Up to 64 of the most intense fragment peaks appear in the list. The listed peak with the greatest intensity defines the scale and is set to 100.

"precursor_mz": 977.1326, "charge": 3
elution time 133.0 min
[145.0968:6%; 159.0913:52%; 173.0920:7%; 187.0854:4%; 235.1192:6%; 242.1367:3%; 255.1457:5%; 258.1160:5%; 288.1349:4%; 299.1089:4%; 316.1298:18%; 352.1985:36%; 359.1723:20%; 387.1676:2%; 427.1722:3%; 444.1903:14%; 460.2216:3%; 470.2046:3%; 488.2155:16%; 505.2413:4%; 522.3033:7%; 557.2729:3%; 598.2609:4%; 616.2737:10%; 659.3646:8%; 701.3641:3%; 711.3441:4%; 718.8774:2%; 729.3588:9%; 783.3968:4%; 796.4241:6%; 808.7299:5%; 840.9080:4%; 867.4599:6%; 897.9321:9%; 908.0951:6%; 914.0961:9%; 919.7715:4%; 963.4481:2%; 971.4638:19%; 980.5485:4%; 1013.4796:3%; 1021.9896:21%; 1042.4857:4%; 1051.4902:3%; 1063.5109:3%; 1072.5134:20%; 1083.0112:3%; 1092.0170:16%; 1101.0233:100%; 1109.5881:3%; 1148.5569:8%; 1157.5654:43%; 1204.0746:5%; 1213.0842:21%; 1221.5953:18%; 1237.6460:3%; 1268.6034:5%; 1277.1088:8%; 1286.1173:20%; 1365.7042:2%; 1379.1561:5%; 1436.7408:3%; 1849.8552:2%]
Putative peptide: TAWEQLGTTFNDEAQQQ(+0.98)LAHHGLPHV
Match confidence: probable
Alternatives: TAWEQLGTTFNDEAQQ(+0.98)QLAHHGLPHV (outside chance)
Positional isomers that this scan does not fully resolve.
Elemental formula: C129H189N37O42
Precursor error: -1.1 ppm
Bonds covered: 22 of 25
Protein: GLOBIN domain-containing protein (HPBE_LOCUS8958, A0A183FNA3)
Observed mass: 2928.376 Da
Order taken from the database: T1-A2, G22-L23, H25-V26
Fragment annotation, assuming the first: a2 145.0968, imm(W) 159.0913, b2 173.0920, int. PH 235.1192, y2 255.1457, int. WE-CO 288.1349, int. WE 316.1298, y3 352.1985, b3 359.1723, int. AWE 387.1676, int. WEQ 444.1903, a4 460.2216, b4-H2O 470.2046, b4 488.2155, y5 522.3033, int. WEQL 557.2729, b5-H2O 598.2609, b5 616.2737, y6 659.3646, a6 701.3641, b6-H2O 711.3441, y13^2 718.8774, b6 729.3588, y14^2 783.3968, y7 796.4241, y15^2 840.9080, y8 867.4599, y16^2 897.9321, y24^3 919.7715, y17^2 971.4638, y9 980.5485, y18-NH3^2 1013.4796, y18^2 1021.9896, y19-H2O^2 1063.5109, y19^2 1072.5134, y20-H2O^2 1092.0170, y20^2 1101.0233, y10 1109.5881, y21-H2O^2 1148.5569, y21^2 1157.5654, y22-NH3^2 1213.0842, y22^2 1221.5953, y11 1237.6460, y23-H2O^2 1277.1088, y23^2 1286.1173, y12 1365.7042, y24^2 1379.1561, y13 1436.7408

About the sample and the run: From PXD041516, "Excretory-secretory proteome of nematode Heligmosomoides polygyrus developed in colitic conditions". The analysed material came from Heligmosomoides polygyrus bakeri. The sample: material: excretory-secretory products; time: L4 stage (6 days post infection). Cleavage enzyme: trypsin. Data acquired on LTQ Orbitrap Elite.